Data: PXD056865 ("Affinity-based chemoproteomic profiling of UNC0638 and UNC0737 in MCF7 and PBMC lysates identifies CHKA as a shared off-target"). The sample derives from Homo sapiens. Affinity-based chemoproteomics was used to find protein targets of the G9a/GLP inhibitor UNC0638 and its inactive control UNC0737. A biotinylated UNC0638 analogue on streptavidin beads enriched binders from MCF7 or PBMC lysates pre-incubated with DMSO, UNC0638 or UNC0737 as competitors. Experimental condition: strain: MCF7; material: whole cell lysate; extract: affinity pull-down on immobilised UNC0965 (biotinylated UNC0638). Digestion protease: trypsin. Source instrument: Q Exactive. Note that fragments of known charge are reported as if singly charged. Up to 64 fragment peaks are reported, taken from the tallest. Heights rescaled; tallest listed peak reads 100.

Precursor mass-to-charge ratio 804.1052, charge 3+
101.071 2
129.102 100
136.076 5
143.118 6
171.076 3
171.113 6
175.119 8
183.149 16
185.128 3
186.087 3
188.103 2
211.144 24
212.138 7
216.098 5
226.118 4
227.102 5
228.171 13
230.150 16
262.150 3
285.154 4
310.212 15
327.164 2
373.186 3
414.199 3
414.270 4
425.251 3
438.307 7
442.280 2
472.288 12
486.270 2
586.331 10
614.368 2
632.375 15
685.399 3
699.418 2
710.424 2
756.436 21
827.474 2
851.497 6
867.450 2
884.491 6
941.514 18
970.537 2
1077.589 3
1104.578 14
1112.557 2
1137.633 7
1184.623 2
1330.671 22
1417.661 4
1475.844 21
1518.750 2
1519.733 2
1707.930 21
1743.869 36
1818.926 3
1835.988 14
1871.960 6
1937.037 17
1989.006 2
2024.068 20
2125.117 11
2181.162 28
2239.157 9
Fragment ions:
mz,ion
175.12,y1
262.15,y2
472.29,y4
586.33,y5
699.42,y6
756.44,y7
884.49,y8
941.51,y9
1104.58,y10
1330.67,y12
1518.75,y14
1743.87,y16
1871.96,y17
2181.16,y20
230.15,b2
285.15,y5-NH3²⁺
212.14,b2-H2O
310.21,internal PIV
327.16,internal PQT
414.20,internal PQTS
438.31,internal KPIV
101.07,Imm-Q
136.08,Imm-Y
Putative peptide: TKPIVKPQTSPEYGQGINPISR 98%
Modified residues: none; Formula: C107H176N30O33; Theoretical neutral mass: 2409.3016 Da; Mass error: -3.2 ppm; Intensity explained: 40%; Cleavages seen: 14 of 21; Species: Homo sapiens; Observed mass: 2409.294 Da; Order not shown by the fragments: T1-K2, P3-V5, P7-Q8, T9-S10, P11-E12, P19-I20